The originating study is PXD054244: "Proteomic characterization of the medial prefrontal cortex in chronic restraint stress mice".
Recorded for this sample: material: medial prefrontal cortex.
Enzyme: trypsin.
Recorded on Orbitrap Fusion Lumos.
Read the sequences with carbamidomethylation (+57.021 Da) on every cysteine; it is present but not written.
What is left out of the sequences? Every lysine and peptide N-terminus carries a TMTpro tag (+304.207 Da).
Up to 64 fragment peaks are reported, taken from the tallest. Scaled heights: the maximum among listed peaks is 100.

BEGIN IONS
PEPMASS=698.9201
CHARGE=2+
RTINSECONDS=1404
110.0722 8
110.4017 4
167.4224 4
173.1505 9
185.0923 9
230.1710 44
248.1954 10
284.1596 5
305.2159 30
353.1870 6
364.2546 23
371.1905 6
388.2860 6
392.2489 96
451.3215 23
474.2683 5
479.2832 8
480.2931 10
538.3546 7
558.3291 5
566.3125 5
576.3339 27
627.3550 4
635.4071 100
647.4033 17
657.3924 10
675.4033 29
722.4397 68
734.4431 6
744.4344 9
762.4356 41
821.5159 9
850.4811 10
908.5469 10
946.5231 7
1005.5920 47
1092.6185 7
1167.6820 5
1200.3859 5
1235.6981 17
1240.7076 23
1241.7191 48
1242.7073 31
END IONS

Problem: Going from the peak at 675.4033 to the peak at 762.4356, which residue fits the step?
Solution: For a gap of 87.0323, the match is serine (S), with residue mass 87.0320.

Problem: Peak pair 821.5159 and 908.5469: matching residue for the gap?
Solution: Observed difference: 87.0310. Matching residue: serine (S). Residue mass: 87.0320.

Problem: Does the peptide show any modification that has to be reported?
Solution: No, nothing to report.

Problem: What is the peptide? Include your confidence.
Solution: SPSVSPSK
Confidence: very strong
Close rivals: none in contention

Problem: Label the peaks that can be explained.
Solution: internal PS at 185.0923; internal PSV at 284.1596; cleaved tag at 305.2159; a1 at 364.2546; b1 at 392.2489; y1 at 451.3215; y2 at 538.3546; b3-18 at 558.3291; b3 at 576.3339; y3 at 635.4071; a4 at 647.4033; b4-18 at 657.3924; b4 at 675.4033; y4 at 722.4397; a5 at 734.4431; b5 at 762.4356; y5 at 821.5159; y6 at 908.5469; b7 at 946.5231; y7 at 1005.5920